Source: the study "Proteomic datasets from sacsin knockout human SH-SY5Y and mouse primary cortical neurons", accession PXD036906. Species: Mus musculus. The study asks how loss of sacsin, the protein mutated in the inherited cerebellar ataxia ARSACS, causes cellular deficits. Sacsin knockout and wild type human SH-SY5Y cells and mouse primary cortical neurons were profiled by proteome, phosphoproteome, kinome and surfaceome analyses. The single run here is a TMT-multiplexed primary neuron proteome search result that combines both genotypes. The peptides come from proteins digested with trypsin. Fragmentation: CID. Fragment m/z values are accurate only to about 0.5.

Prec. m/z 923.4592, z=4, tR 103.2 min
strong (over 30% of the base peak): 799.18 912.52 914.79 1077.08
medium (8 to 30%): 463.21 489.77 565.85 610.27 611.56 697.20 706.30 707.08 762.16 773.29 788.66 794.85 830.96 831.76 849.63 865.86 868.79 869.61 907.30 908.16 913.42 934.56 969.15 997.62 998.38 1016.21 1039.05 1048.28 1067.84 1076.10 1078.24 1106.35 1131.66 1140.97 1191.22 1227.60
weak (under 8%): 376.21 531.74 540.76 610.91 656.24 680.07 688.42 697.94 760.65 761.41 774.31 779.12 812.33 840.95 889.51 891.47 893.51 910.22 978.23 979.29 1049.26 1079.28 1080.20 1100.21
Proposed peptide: (+229.16)-TWYVQATC(+57.02)ATQGTGLYDGLDW(+31.99)LSHELSK(+229.16), leaning, 75%
Marked peaks: 376.21 = y1+; 463.21 = y2+; 761.41 = b4-H2O+; 799.18 = b12++; 830.96 = y12++; 889.51 = b5-H2O+; 907.30 = b5+; 912.52 = y13++ or y6-NH3+; 934.56 = b15++; 969.15 = y14++; 997.62 = y15++; 1016.21 = b16++; 1048.28 = y16++; 1140.97 = y18++; 1191.22 = y19++